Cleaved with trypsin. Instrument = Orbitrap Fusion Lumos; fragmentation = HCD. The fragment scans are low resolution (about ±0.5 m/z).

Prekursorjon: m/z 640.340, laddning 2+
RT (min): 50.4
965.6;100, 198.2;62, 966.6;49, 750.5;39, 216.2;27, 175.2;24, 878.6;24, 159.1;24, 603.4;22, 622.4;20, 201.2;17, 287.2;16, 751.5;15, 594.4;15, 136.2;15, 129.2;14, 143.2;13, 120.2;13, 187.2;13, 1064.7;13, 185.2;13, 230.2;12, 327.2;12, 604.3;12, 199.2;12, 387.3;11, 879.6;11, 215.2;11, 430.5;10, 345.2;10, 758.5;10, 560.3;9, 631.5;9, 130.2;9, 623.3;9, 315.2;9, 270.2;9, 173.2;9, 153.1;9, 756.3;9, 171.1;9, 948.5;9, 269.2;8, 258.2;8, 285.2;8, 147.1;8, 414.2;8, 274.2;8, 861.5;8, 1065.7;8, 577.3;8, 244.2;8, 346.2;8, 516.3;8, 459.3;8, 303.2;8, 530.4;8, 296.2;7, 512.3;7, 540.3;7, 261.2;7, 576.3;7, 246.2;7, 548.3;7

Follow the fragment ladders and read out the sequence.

The precursor ion at m/z 640.340 carries charge 2+, so its neutral mass is 1278.665 Da.

y fragments, read from the C-terminus, starting with one water and one proton (19.018):
y1 175.2: +156.2 = R
y2 274.2: +99.0 = V
y3 387.3: +113.1 = L/I
y4 516.3: +129.0 = E
y5 603.4: +87.1 = S
y6 750.5: +147.1 = F
y7 878.6: +128.1 = K/Q
y8 965.6: +87.0 = S
y9 1064.7: +99.1 = V
Interval from the last y ion to the full peptide (MH+): 215.0 = possibly K/Q + S, or N + T

Stepping through the b ions from the N-terminus, beginning from a proton (1.007):
b ion 216.2: +215.2 = possibly K/Q + S, or N + T
b ion 315.2: +99.0 = V
b ion 530.4: +215.2 = possibly K/Q + S, or N + T

Partial sequence: (215.2 Da)VS(K/Q)FSELVR. Each L may be isoleucine.

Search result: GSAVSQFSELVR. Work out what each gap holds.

GSA weighs 215.091, for the gap of 215.2.
Its calculated mass is 1278.657 Da, and the precursor gives 1278.665.

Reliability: very strong
What each peak is: 120.2 -> Imm-F, 175.2 -> y1, 198.2 -> b3-H2O, 216.2 -> b3, 274.2 -> y2, 287.2 -> a4, 315.2 -> b4, 387.3 -> y3, 512.3 -> b6-H2O, 516.3 -> y4, 530.4 -> b6, 603.4 -> y5, 631.5 -> precursor-H2O++, 750.5 -> y6, 751.5 -> y6 iso1, 861.5 -> y7-NH3, 878.6 -> y7, 879.6 -> y7 iso1, 948.5 -> y8-NH3, 965.6 -> y8, 966.6 -> y8 iso1, 1064.7 -> y9, 1065.7 -> y9 iso1